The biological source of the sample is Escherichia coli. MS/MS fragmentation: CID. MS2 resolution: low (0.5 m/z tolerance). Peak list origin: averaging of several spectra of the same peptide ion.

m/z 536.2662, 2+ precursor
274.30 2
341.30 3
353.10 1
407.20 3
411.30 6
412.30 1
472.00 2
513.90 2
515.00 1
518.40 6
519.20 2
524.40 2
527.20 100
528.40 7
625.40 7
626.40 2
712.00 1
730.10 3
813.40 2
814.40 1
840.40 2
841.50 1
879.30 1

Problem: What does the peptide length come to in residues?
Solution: Its length is 9 residues.

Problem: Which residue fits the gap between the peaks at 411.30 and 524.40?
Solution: The step is 113.10; leucine or isoleucine (L/I) has residue mass 113.08 and matches it.

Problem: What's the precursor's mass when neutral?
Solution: Computed: 1070.518 Da. Method: (m/z − 1.00728) × 2.

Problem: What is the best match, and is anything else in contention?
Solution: EEGMTIHVR
Match probability: 0.99
Lower-ranked matches: none found

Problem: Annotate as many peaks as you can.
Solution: y2 at 274.30 | y3 at 411.30 | y4 at 524.40 | y5 at 625.40 | y7 at 813.40 | y7^2+ at 407.20 | precursor-H2O^2+ at 527.20 | y3 M+1 at 412.30 | y5 M+1 at 626.40 | y7 M+1 at 814.40

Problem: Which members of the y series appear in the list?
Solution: y2, y3, y4, y5 and y7.